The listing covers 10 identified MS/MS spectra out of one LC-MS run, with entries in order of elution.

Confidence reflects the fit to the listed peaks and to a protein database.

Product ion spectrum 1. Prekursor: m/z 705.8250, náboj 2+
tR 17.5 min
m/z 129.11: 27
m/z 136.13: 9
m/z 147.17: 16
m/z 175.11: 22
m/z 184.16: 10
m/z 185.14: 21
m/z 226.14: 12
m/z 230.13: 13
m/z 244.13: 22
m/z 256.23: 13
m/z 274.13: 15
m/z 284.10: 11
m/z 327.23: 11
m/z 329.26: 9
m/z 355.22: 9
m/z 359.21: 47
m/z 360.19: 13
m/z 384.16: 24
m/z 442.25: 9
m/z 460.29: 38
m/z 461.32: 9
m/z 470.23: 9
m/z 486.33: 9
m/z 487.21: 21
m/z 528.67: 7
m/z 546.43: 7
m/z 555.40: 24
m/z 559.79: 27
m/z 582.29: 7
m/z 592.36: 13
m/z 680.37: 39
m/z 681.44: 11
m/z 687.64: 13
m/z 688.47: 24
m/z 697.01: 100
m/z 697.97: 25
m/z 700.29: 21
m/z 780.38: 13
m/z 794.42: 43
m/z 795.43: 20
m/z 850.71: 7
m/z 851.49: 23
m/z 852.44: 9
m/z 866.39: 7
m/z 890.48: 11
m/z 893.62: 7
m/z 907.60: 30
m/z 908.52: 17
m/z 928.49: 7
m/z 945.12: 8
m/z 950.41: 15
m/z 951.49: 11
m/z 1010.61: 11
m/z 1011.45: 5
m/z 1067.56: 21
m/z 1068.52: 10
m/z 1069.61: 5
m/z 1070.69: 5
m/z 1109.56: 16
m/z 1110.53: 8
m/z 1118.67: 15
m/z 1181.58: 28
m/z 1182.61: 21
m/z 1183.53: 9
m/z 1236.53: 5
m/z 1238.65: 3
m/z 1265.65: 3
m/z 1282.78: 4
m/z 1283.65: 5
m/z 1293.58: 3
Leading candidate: QTNGCLNGYTPSR
How sure: very likely
Protein: Uridine-cytidine kinase 2 (UCK2, Q9BZX2)
Position in protein: 237-249
Marked peaks: imm(Y) at 136.13 | y1 at 175.11 | b2 at 230.13 | y2-H2O at 244.13 | b3-NH3 at 327.23 | y3 at 359.21 | y3 isotope at 360.19 | b4-NH3 at 384.16 | y4-H2O at 442.25 | y4 at 460.29 | y4 isotope at 461.32 | b5-NH3 at 487.21 | y11-H2O++ at 582.29 | y6 at 680.37 | y6 isotope at 681.44 | precursor-H2O++ at 697.01 | y7 at 794.42 | y7 isotope at 795.43 | y8-NH3 at 890.48 | y8 at 907.60 | y8 isotope at 908.52 | y9 at 1010.61 | y9 isotope at 1011.45 | y10 at 1067.56 | y10 isotope at 1068.52 | y11 at 1181.58 | y11 isotope at 1182.61 | b12 at 1236.53 | y12-NH3 at 1265.65 | y12 at 1282.78

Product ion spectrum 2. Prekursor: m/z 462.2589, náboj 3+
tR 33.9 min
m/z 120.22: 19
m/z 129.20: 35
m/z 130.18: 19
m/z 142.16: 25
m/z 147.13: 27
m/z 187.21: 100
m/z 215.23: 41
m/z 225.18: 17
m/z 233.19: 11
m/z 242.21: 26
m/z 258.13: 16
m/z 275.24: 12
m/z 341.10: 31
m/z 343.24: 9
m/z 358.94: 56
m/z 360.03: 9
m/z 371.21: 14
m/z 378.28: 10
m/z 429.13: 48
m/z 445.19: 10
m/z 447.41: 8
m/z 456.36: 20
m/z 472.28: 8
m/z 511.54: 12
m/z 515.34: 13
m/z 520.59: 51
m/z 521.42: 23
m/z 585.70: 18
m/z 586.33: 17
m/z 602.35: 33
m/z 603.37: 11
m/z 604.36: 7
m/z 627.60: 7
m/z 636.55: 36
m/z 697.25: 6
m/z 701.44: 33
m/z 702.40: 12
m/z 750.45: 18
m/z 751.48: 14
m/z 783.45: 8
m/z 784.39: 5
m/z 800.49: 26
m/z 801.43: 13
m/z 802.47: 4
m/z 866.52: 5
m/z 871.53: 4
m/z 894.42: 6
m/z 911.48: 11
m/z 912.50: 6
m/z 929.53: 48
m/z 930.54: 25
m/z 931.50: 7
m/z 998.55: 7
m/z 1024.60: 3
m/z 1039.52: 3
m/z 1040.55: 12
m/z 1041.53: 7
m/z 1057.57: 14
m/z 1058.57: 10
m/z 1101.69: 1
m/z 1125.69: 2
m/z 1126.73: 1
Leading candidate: ITLQEVVSHCKK
How sure: very likely
Protein: Ras GTPase-activating-like protein IQGAP3 (IQGAP3, Q86VI3)
Position in protein: 910-921
Marked peaks: y1-H2O at 129.20 | y1 at 147.13 | a2 at 187.21 | b2 at 215.23 | y2 at 275.24 | y3 at 378.28 | b4 at 456.36 | y4 at 515.34 | y10++ at 585.70 | y5 at 602.35 | y5 isotope at 603.37 | y11-H2O++ at 627.60 | y11++ at 636.55 | y6 at 701.44 | y6 isotope at 702.40 | b7 or y7-NH3 at 783.45 | y7 at 800.49 | y7 isotope at 801.43 | y8-H2O at 911.48 | y8 at 929.53 | y8 isotope at 930.54 | y9-H2O at 1039.52 | y9-NH3 at 1040.55 | y9-NH3 isotope at 1041.53 | y9 at 1057.57 | y9 isotope at 1058.57

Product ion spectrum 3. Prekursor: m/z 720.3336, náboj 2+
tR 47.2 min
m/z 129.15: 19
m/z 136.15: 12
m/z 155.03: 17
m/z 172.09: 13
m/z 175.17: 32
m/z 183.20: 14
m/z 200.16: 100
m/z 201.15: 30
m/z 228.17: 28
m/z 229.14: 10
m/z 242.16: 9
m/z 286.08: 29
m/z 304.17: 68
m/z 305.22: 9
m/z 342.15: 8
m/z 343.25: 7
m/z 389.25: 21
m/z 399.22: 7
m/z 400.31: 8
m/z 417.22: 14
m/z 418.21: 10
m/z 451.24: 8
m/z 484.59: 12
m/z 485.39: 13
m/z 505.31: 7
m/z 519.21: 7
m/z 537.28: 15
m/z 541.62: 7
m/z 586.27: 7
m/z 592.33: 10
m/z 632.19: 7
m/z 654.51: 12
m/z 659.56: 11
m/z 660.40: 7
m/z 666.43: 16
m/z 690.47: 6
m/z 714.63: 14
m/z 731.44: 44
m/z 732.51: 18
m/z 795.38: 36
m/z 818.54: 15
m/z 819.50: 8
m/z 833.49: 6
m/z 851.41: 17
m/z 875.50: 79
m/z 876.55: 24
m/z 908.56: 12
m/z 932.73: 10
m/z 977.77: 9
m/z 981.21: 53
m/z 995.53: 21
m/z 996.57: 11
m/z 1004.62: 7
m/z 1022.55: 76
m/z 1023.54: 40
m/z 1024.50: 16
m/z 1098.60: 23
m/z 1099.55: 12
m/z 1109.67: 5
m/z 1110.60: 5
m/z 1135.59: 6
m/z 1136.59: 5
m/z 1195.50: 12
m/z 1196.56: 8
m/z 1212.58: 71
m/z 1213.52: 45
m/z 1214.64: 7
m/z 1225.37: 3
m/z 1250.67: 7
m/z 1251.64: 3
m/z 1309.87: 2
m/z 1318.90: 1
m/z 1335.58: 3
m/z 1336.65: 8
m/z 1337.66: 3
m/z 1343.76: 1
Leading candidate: NINCSIEESFQR
How sure: very likely
Protein: Hydroxymethylglutaryl-CoA lyase, mitochondrial (HMGCL, P35914)
Position in protein: 138-149
Marked peaks: y1 at 175.17 | a2 at 200.16 | b2 at 228.17 | b3 at 342.15 | y6-H2O++ at 389.25 | a4 at 417.22 | y4 at 537.28 | y11-H2O++ at 654.51 | y5 at 666.43 | y6 at 795.38 | y7 at 908.56 | y8 at 995.53 | y8 isotope at 996.57 | y9 at 1098.60 | y9 isotope at 1099.55 | y10-NH3 at 1195.50 | y10-NH3 isotope at 1196.56 | y10 at 1212.58 | y10 isotope at 1213.52

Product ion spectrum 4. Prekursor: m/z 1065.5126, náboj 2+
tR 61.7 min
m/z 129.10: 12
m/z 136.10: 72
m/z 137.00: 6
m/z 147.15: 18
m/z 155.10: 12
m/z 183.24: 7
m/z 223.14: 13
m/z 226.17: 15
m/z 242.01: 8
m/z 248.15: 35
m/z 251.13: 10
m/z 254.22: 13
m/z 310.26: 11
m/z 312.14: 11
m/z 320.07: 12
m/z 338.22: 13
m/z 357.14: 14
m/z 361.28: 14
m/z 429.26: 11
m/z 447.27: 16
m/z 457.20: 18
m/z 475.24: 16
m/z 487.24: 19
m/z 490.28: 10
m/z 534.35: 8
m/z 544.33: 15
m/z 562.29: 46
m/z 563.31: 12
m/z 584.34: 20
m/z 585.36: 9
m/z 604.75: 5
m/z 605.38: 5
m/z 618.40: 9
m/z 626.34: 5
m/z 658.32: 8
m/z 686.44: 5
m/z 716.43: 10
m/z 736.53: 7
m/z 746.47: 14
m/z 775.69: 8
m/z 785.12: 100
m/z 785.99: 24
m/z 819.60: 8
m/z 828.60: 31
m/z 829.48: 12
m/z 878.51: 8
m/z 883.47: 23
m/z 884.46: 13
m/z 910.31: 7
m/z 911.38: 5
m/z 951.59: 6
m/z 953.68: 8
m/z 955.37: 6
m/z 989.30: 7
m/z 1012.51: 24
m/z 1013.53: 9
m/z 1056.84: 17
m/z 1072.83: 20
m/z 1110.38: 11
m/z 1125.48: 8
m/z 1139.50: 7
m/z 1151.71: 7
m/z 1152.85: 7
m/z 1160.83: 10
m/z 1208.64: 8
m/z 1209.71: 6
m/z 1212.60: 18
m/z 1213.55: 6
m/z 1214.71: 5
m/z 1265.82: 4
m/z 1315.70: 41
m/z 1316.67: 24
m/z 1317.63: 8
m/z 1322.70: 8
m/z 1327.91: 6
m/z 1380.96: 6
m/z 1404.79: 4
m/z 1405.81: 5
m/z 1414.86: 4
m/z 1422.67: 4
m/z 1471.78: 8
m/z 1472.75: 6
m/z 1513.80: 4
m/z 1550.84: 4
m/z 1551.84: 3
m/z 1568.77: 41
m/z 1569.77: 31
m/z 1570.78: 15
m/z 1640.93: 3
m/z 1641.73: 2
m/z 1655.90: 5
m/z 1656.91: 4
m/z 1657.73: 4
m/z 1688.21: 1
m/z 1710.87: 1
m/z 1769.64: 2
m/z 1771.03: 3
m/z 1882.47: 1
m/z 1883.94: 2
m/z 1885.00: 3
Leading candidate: [-17.0265]-QISYSPGVCSIEHQQEITK
How sure: very likely
Protein: Serine/threonine-protein kinase MRCK alpha (CDC42BPA, Q5VT25)
Position in protein: 670-688
Marked peaks: y1-H2O at 129.10 | imm(Y) at 136.10 | y1 at 147.15 | y2 at 248.15 | b3 at 312.14 | y3 at 361.28 | a4 at 447.27 | b4-H2O at 457.20 | b4 at 475.24 | y4 at 490.28 | a5 at 534.35 | b5-H2O at 544.33 | b5 at 562.29 | y5 at 618.40 | y11++ at 658.32 | b7 at 716.43 | y13++ at 736.53 | y6 at 746.47 | y14++ at 785.12 | y15++ at 828.60 | y7 at 883.47 | y7 isotope at 884.46 | y17++ at 953.68 | y8 at 1012.51 | y8 isotope at 1013.53 | precursor-H2O++ at 1056.84 | y9 at 1125.48 | y10 at 1212.60 | y10 isotope at 1213.55 | y11 at 1315.70 | y11 isotope at 1316.67 | y12 at 1414.86 | y13 at 1471.78 | y13 isotope at 1472.75 | y14-H2O at 1550.84 | y14 at 1568.77 | y14 isotope at 1569.77 | b15 at 1640.93 | y15 at 1655.90 | y15 isotope at 1656.91 | b16 at 1769.64

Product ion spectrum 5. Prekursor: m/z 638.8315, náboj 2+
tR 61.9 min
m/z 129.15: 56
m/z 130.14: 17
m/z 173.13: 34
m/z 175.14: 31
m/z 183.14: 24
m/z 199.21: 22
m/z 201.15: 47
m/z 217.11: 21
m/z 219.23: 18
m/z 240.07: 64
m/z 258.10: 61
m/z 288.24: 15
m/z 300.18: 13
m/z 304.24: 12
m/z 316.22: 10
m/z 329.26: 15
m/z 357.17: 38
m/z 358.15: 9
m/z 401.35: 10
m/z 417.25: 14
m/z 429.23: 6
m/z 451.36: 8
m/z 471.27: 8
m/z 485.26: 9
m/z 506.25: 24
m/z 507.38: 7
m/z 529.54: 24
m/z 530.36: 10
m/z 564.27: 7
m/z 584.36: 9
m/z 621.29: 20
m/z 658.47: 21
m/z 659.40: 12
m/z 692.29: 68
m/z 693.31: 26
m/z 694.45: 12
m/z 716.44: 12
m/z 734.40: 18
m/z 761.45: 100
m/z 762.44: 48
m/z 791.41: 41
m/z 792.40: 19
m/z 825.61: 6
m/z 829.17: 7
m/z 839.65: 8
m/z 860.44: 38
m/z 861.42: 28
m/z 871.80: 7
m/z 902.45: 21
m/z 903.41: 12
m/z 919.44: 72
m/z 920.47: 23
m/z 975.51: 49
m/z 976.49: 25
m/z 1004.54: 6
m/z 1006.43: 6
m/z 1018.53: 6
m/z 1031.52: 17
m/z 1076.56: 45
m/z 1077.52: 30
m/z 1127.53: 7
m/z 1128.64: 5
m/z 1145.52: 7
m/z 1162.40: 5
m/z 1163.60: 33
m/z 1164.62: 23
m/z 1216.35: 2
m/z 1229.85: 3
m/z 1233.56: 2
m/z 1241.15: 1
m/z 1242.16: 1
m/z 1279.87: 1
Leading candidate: LSTDVCEQILR
How sure: very likely
Protein: F-actin-uncapping protein LRRC16A (CARMIL1, Q5VZK9)
Position in protein: 230-240
Marked peaks: a2 at 173.13 | y1 at 175.14 | b2-H2O at 183.14 | b2 at 201.15 | y2 at 288.24 | y3 at 401.35 | b4 at 417.25 | y5 at 658.47 | y6 at 761.45 | y6 isotope at 762.44 | y7 at 860.44 | y8 at 975.51 | y8 isotope at 976.49 | y9 at 1076.56 | y9 isotope at 1077.52 | y10-H2O at 1145.52 | y10 at 1163.60 | y10 isotope at 1164.62

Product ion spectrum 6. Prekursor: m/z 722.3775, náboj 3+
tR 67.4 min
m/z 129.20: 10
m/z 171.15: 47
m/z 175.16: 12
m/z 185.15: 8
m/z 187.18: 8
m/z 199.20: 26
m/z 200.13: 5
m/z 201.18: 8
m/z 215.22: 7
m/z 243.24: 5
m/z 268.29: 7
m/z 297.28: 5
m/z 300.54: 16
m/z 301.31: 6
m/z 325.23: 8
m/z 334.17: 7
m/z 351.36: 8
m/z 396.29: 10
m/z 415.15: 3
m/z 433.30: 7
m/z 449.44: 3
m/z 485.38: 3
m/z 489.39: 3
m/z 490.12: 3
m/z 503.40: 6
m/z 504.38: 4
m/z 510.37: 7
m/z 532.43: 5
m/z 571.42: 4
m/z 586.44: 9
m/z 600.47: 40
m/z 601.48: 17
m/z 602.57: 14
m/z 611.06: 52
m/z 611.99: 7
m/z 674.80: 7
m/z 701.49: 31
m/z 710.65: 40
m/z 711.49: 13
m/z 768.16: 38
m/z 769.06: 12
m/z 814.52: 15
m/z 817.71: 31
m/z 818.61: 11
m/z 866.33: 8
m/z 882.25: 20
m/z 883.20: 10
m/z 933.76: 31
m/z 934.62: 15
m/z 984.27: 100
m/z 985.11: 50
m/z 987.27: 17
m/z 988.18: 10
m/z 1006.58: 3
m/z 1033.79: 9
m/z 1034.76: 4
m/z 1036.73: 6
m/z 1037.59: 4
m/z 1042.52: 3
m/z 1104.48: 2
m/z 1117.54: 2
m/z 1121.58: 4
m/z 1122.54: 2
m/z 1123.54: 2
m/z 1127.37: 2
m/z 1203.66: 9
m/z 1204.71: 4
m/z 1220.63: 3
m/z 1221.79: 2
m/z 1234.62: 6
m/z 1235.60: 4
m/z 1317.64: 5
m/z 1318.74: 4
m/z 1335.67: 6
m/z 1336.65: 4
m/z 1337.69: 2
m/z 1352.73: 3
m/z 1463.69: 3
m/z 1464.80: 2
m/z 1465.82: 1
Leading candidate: VVTCEVDAQPPELGRPLWR
How sure: very likely
Protein: Catechol O-methyltransferase domain-containing protein 1 (COMTD1, Q86VU5)
Position in protein: 130-148
Marked peaks: a2 at 171.15 | y1 at 175.16 | b2 at 199.20 | b3 at 300.54 | y7++ at 449.44 | b5 at 532.43 | y4 at 571.42 | y10++ at 611.06 | y12++ at 710.65 | y13++ at 768.16 | y14++ at 817.71 | y15++ at 882.25 | y16++ at 933.76 | y17++ at 984.27 | b18-H2O++ at 987.27 | y18++ at 1033.79 | b10 at 1042.52

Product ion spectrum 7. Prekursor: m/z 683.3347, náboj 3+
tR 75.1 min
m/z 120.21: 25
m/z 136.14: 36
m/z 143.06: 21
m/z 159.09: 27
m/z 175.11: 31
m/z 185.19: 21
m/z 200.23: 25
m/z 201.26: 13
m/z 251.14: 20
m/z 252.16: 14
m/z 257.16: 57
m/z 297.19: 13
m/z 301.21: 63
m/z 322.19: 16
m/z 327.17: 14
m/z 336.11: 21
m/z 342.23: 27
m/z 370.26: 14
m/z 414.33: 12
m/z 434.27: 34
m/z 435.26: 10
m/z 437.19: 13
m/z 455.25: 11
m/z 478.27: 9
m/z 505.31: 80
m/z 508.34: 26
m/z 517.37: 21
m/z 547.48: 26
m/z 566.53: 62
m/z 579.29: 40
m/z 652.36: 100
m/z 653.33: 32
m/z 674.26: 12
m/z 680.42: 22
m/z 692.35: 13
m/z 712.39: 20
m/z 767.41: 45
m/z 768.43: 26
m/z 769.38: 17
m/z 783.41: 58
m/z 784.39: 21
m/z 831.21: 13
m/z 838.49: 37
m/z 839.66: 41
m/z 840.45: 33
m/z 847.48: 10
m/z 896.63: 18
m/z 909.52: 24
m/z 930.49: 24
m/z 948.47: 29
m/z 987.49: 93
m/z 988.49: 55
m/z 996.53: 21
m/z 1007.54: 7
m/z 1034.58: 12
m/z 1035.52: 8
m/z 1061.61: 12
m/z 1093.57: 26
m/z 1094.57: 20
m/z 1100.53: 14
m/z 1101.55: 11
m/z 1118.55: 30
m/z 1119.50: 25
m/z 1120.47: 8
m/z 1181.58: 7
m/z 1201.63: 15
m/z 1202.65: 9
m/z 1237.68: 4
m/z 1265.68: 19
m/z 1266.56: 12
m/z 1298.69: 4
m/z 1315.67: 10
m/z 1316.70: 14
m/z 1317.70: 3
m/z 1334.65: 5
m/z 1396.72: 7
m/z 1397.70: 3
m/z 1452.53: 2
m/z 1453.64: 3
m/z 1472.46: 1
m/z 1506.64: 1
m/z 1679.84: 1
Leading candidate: AANIPEHNTIGFMFACVGR
How sure: very likely
Protein: F-box only protein 22 (FBXO22, Q8NEZ5)
Position in protein: 311-329
Marked peaks: imm(F) at 120.21 | b2 at 143.06 | y1 at 175.11 | b3 at 257.16 | a4 at 342.23 | b4 at 370.26 | y4 at 434.27 | y4 isotope at 435.26 | y5 at 505.31 | b6-NH3 at 579.29 | y6 at 652.36 | y6 isotope at 653.33 | y7 at 783.41 | y7 isotope at 784.39 | y15++ at 839.66 | b8 at 847.48 | y16++ at 896.63 | y8 at 930.49 | b9 at 948.47 | y9 at 987.49 | y9 isotope at 988.49 | b10 at 1061.61 | y10 at 1100.53 | y10 isotope at 1101.55 | b11 at 1118.55 | b11 isotope at 1119.50 | y11 at 1201.63 | y11 isotope at 1202.65 | a12 at 1237.68 | b12 at 1265.68 | b12 isotope at 1266.56 | y12-NH3 at 1298.69 | y12 at 1315.67 | b13 at 1396.72 | b13 isotope at 1397.70

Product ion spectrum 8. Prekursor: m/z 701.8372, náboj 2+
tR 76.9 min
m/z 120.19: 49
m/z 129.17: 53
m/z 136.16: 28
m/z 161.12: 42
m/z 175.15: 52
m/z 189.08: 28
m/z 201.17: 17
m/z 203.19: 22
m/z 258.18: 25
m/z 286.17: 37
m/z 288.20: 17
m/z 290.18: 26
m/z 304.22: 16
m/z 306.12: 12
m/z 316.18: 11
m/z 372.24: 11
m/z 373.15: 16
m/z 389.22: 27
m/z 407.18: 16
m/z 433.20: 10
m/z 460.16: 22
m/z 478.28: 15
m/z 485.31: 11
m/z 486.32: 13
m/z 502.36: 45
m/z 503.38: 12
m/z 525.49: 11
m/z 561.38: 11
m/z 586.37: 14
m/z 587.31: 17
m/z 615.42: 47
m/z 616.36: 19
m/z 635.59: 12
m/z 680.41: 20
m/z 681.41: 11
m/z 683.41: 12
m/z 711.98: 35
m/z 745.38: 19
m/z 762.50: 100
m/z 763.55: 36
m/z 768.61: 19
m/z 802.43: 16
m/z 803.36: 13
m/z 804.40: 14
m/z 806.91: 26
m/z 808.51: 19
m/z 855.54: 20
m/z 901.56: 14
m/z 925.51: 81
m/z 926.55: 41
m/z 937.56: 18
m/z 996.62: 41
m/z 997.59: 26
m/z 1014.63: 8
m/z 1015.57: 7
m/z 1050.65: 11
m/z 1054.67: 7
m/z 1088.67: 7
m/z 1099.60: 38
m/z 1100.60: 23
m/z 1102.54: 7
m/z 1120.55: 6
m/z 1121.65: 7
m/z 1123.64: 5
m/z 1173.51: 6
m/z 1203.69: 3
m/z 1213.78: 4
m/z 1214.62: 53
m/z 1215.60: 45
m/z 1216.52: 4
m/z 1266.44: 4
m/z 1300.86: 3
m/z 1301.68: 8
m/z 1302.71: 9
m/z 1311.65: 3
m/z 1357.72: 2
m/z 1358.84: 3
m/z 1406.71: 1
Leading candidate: TSDCAYFILVDR
How sure: very likely
Protein: Sphingomyelin phosphodiesterase 4 (SMPD4, Q9NXE4)
Position in protein: 218-229
Marked peaks: imm(F) at 120.19 | imm(Y) at 136.16 | a2 at 161.12 | y1 at 175.15 | b2 at 189.08 | b3-H2O at 286.17 | y2 at 290.18 | b3 at 304.22 | y3-NH3 at 372.24 | y3 at 389.22 | b4 at 407.18 | b5-H2O at 460.16 | b5 at 478.28 | y4-NH3 at 485.31 | y4 at 502.36 | y4 isotope at 503.38 | y5 at 615.42 | y5 isotope at 616.36 | y6 at 762.50 | y6 isotope at 763.55 | y7 at 925.51 | y7 isotope at 926.55 | y8 at 996.62 | y8 isotope at 997.59 | b9 at 1014.63 | y9 at 1099.60 | y9 isotope at 1100.60 | y10 at 1214.62 | y10 isotope at 1215.60 | y11 at 1301.68

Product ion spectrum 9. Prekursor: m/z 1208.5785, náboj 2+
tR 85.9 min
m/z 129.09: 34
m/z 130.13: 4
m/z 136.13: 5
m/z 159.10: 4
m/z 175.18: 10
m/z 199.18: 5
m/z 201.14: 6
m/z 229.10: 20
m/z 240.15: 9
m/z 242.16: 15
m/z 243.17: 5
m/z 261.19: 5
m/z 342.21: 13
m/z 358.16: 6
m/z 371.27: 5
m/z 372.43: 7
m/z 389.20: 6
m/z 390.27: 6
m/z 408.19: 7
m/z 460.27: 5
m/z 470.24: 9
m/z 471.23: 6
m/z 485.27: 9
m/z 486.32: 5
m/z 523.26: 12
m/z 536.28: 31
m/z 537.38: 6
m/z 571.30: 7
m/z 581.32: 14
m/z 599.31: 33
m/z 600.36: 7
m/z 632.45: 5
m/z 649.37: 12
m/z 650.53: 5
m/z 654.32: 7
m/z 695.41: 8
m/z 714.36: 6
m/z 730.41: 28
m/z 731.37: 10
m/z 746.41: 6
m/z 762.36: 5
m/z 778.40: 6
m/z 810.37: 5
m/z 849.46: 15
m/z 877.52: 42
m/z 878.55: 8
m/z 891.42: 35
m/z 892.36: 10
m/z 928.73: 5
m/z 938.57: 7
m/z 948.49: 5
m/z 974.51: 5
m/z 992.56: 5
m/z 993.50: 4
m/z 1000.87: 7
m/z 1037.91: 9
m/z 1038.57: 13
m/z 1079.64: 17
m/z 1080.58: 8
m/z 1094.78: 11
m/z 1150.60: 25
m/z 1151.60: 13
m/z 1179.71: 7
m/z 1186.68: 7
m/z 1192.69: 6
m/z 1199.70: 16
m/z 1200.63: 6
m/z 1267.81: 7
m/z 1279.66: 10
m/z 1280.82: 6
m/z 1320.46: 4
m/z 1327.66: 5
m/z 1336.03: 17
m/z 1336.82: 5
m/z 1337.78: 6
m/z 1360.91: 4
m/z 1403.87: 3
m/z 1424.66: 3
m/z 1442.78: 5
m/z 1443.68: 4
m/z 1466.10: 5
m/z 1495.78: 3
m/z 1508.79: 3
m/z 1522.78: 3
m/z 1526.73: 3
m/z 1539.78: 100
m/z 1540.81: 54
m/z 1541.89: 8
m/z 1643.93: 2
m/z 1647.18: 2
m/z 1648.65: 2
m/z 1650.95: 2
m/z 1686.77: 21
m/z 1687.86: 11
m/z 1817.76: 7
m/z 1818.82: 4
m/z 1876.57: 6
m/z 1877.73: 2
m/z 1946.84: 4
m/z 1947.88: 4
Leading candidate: DILKEMFPYEASTPTGISASCR
How sure: very likely
Protein: Lamina-associated polypeptide 2, isoforms beta/gamma (TMPO, P42167)
Position in protein: 343-364
Marked peaks: imm(Y) at 136.13 | y1 at 175.18 | a2 at 201.14 | b2 at 229.10 | y2-NH3 at 261.19 | b3 at 342.21 | b4 at 470.24 | y5 at 523.26 | a5 at 571.30 | b5-H2O at 581.32 | b5 at 599.31 | b5 isotope at 600.36 | b6 at 730.41 | b6 isotope at 731.37 | a7 at 849.46 | b7 at 877.52 | b7 isotope at 878.55 | y9 at 891.42 | y9 isotope at 892.36 | y10 at 992.56 | y19++ at 1037.91 | y11 at 1079.64 | y11 isotope at 1080.58 | y20++ at 1094.78 | y12 at 1150.60 | y12 isotope at 1151.60 | precursor-H2O++ at 1199.70 | y13 at 1279.66 | y13 isotope at 1280.82 | b11 at 1337.78 | y14 at 1442.78 | y14 isotope at 1443.68 | b13-NH3 at 1508.79 | y15-NH3 at 1522.78 | y15 at 1539.78 | y15 isotope at 1540.81 | y16 at 1686.77 | y16 isotope at 1687.86 | y17 at 1817.76 | y17 isotope at 1818.82 | y18 at 1946.84 | y18 isotope at 1947.88

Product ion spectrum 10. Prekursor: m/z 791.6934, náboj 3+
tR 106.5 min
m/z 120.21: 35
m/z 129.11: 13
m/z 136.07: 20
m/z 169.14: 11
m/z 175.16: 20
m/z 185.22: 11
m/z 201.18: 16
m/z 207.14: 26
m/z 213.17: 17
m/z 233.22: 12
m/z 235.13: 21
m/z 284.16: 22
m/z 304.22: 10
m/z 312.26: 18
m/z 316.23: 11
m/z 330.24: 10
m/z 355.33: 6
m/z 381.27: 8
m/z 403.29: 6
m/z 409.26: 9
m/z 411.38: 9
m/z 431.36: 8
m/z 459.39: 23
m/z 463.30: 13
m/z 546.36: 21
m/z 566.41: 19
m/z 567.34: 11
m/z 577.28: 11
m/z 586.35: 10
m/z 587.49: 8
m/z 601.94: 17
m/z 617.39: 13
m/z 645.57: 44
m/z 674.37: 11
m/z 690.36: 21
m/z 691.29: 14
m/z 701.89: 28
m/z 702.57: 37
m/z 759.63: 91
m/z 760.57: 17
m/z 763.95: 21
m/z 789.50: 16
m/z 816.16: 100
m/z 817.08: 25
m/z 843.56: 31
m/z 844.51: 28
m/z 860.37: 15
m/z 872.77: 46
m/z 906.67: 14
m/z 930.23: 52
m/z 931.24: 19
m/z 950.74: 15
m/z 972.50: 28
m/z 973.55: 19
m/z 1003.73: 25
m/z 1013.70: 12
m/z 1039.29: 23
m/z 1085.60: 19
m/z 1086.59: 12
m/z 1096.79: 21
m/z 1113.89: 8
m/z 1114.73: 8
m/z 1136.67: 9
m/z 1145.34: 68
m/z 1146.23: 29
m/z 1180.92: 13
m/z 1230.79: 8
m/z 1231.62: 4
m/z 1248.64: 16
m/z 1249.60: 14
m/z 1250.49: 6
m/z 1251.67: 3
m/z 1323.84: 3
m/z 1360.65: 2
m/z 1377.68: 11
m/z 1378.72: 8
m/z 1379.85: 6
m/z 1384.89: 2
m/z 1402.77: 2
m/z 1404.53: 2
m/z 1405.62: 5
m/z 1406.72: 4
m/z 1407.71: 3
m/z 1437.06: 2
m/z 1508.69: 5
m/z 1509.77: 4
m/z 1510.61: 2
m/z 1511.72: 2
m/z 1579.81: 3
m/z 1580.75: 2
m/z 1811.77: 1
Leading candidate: FSLDVCEAMEYLEGNNFVHR
How sure: very likely
Protein: Tyrosine-protein kinase CSK (CSK, P41240)
Position in protein: 294-313
Marked peaks: imm(F) at 120.21 | imm(Y) at 136.07 | y1 at 175.16 | a2 at 207.14 | b2 at 235.13 | y2 at 312.26 | b3-H2O at 330.24 | y3 at 411.38 | b4 at 463.30 | y7 at 843.56 | y15++ at 906.67 | y8 at 972.50 | y8 isotope at 973.55 | y17++ at 1013.70 | y9 at 1085.60 | y9 isotope at 1086.59 | y19++ at 1113.89 | y10 at 1248.64 | y10 isotope at 1249.60 | y11-NH3 at 1360.65 | y11 at 1377.68 | y11 isotope at 1378.72 | y12 at 1508.69 | y12 isotope at 1509.77 | y13 at 1579.81 | y13 isotope at 1580.75 | y15 at 1811.77

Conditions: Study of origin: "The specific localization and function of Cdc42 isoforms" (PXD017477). Sample origin: Homo sapiens. For digestion, trypsin was used. Spectra were recorded on Orbitrap Fusion using HCD fragmentation. Fragments were measured at unit resolution, so match them within 0.5 m/z.